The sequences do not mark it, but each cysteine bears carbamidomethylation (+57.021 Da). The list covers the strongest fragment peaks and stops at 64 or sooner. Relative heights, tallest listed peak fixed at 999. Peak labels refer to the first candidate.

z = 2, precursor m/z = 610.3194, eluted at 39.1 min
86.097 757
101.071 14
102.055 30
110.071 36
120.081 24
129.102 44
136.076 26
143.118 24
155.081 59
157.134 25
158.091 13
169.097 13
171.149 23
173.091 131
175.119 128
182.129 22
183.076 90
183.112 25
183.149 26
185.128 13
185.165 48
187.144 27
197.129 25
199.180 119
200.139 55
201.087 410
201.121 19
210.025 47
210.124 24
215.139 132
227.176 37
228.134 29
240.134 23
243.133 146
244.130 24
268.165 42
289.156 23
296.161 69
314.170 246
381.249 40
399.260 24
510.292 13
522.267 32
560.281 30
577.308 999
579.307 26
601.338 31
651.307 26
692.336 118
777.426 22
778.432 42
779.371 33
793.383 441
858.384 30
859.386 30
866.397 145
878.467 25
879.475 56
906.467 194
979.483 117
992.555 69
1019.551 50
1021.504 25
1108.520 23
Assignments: 175.119 = y1+, 577.308 = y5+, 289.156 = y5++, 692.336 = y6+, 793.383 = y7+, 906.467 = y8+, 1019.551 = y9+, 201.087 = b2+, 314.170 = b3+, 158.091 = y1-NH3+, 560.281 = y5-NH3+, 183.076 = b2-H2O+, 296.161 = b3-H2O+, 510.292 = b5-H2O+, 102.055 = a1+, 173.091 = a2+, 157.134 = internal AL-CO, 169.097 = internal PA, 185.128 = internal AL, 187.144 = internal IT-CO, 197.129 = internal IT-H2O, 199.180 = internal LI-CO, 215.139 = internal IT, 227.176 = internal LI, 240.134 = internal PAA, 399.260 = internal ALIT, 86.097 = imm(L/I), 136.076 = imm(Y)
What it could be:
1) EALITDPAAYR	0.99
Elemental formula: C54H86N14O18
Calculated mass: 1218.6245 Da
Backbone bonds with an ion: 6 of 10
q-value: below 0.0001
From protein: Fructokinase (RAM_43265, A0A9R0P6G4)
Protein positions: 165-175
Likely also present: LEISQEFAER (2+, m/z 611.31): 243.133 = b2+, 522.267 = y4+, 651.307 = y5+, 779.371 = y6+, 866.397 = y7+, 979.483 = y8+, 1108.520 = y9+

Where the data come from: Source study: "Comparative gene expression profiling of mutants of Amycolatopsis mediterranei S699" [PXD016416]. The sample derives from Amycolatopsis mediterranei S699. Sample conditions: material: cells. Protease for the digest: trypsin. Instrument used: Q Exactive.